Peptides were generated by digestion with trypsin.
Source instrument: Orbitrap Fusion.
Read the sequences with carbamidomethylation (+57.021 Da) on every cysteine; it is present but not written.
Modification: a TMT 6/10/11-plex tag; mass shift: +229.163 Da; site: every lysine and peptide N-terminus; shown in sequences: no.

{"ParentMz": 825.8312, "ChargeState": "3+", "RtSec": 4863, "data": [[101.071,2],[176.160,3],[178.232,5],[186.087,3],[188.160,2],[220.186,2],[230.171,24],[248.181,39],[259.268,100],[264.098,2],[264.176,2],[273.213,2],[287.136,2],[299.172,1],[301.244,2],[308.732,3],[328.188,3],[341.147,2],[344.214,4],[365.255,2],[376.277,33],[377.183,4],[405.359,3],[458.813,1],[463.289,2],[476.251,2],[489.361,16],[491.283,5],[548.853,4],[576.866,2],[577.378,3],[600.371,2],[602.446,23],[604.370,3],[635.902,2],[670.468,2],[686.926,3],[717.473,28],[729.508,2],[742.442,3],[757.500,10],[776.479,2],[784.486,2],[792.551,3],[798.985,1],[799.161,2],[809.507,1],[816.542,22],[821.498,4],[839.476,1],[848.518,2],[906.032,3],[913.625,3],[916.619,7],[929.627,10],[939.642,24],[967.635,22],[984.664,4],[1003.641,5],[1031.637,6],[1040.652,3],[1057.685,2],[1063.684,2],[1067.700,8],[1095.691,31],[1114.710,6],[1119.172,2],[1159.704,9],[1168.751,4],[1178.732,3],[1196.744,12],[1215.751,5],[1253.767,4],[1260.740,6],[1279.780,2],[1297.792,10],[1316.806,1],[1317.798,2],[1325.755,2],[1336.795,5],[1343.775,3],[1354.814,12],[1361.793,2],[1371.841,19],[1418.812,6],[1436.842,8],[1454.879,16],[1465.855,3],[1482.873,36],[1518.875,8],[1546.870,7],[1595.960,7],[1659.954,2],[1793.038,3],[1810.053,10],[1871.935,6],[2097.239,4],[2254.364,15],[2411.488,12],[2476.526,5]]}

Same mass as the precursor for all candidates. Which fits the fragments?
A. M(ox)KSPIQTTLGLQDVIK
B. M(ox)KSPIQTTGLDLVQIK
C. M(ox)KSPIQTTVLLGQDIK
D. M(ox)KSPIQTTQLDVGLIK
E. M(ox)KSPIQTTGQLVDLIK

Answer: E

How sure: firm, 99%
Marked peaks:
101.071,immonium Q
230.171,whole tag
287.136,internal TGQ
299.172,internal GQL
328.188,internal LVD
376.277,y1
489.361,y2
548.853,y8-H2O++
602.446,y3
670.468,b2-CH4SO
717.473,y4
757.500,b3-CH4SO
816.542,y5
821.498,b3
929.627,y6
967.635,b5-CH4SO
1003.641,a5
1031.637,b5
1040.652,y7-NH3
1057.685,y7
1095.691,b6-CH4SO
1114.710,y8
1159.704,b6
1196.744,b7-CH4SO
1215.751,y9
1260.740,b7
1297.792,b8-CH4SO
1316.806,y10
1317.798,y10 M+1
1343.775,b8-H2O
1354.814,b9-CH4SO
1361.793,b8
1418.812,b9
1482.873,b10-CH4SO
1518.875,a10
1546.870,b10
1595.960,b11-CH4SO
1659.954,b11
1810.053,b13-CH4SO